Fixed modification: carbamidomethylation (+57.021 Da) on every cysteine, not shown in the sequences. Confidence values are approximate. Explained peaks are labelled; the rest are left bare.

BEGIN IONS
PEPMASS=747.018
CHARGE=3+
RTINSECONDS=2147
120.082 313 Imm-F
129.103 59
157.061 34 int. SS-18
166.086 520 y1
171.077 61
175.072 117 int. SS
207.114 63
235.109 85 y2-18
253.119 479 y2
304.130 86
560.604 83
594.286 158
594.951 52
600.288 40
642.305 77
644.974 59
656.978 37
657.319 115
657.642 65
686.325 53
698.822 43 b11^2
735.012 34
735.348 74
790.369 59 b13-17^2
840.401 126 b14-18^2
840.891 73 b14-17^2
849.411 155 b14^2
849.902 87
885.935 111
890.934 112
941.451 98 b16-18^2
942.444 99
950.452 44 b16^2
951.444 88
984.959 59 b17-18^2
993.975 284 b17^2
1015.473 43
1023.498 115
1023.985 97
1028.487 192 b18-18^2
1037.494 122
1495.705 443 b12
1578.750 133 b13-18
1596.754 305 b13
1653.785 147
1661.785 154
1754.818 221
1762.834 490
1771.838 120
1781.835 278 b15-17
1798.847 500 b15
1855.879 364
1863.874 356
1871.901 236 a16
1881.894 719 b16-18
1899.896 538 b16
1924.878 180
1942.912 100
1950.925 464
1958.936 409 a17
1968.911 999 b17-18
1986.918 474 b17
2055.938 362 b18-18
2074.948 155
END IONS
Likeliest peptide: (ac)-MEEQQRARSHTVTTTTSSF 90%
Modified residues: acetylation on the N-terminus
Formula: C91H147N29O35S
Explained intensity: 63%
Cleavages seen: 8 of 18
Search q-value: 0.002
Protein's organism: Mus musculus
Measured neutral mass: 2238.032 Da
Order not fixed by the main ion series: M1-T11

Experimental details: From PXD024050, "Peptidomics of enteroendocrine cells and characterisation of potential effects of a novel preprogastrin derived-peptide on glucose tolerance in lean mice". The sample derives from Mus musculus. Enzyme: none (no digestion step). Acquisition was done on Q Exactive.